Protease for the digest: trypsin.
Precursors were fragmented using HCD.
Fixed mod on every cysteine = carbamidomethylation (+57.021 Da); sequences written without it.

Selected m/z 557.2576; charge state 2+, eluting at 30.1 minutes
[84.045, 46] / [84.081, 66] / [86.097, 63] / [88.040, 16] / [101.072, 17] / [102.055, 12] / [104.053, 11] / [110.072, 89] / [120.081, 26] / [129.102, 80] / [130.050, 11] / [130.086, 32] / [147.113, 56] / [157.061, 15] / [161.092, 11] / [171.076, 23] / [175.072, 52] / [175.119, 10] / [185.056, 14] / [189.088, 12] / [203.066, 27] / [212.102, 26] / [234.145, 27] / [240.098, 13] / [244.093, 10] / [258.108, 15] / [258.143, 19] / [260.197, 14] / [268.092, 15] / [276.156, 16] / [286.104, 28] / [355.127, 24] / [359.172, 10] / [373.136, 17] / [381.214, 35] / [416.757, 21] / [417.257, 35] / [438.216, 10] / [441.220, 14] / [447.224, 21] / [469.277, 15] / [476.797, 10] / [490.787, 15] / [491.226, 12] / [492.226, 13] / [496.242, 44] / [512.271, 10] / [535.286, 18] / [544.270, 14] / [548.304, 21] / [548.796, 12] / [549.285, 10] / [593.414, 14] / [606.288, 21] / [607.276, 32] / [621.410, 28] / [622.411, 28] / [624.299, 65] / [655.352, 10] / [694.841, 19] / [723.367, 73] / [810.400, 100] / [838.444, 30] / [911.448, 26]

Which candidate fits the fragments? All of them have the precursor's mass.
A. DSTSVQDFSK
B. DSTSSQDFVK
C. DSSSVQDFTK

Answer: A, DSTSVQDFSK. Matches among the b and y ions: 9 for A, 5 for B and 3 for C.

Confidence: 99%
Ions assigned:
147.11	y1
234.15	y2
381.21	y3
496.24	y4
624.30	y5
723.37	y6
810.40	y7
911.45	y8
203.07	b2
129.10	y1-H2O
130.09	y1-NH3
606.29	y5-H2O
607.28	y5-NH3
447.22	y8-H2O^2
491.23	y9-NH3^2
185.06	b2-H2O
286.10	b3-H2O
373.14	b4-H2O
88.04	a1
175.07	a2
161.09	internal ST-CO
171.08	internal ST-H2O
189.09	internal ST
244.09	internal QD
84.05	Imm-Q-NH3
84.08	Imm-K-NH3
101.07	Imm-Q
120.08	Imm-F